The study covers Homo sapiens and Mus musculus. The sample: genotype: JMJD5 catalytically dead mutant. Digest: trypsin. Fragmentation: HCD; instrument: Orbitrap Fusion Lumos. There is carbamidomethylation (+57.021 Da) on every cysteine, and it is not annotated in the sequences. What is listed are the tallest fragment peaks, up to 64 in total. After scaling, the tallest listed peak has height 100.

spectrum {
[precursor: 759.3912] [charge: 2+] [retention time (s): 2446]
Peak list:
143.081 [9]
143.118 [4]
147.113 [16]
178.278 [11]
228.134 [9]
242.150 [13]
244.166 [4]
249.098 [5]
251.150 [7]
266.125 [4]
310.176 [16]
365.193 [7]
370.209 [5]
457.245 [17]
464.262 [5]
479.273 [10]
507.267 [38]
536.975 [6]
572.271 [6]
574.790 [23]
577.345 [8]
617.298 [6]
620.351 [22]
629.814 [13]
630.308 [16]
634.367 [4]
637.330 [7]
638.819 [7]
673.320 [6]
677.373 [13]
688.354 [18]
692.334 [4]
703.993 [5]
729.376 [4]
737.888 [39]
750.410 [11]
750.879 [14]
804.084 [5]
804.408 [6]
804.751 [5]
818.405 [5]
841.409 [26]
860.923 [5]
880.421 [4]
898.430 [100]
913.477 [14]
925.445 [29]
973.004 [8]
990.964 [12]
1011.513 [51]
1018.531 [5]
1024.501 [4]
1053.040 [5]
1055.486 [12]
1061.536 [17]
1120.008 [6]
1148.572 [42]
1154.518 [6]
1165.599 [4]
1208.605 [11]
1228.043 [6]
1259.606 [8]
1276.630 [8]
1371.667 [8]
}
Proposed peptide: [Carbamyl]-VVQHLGPATDFYK (85%)
Mods: carbamylation on the N-terminus; Molecular formula: C70H104N18O20; Calculated monoisotopic mass: 1516.7674 Da; Error: +0.3 ppm; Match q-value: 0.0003; Protein: Protein transport protein Sec24B (SEC24B, O95487); Residues: 837-849
Assigned peaks: y1 147.113 | y2 310.176 | y3 457.245 | y4 572.271 | y5 673.320 | y7 841.409 | y8 898.430 | y9 1011.513 | y10 1148.572 | y10++ 574.790 | y11 1276.630 | y11++ 638.819 | y12++ 688.354 | b1 143.081 | b2 242.150 | b3 370.209 | b4 507.267 | b5 620.351 | b6 677.373 | b10 1061.536 | b11 1208.605 | b12 1371.667 | y8-H2O 880.421 | y11-NH3 1259.606 | y11-H2O++ 629.814 | y11-NH3++ 630.308 | a4 479.273 | parent-NH3++ 750.879 | int(VQ) 228.134 | int(HL) 251.150 | int(QH) 266.125 | int(VQH) 365.193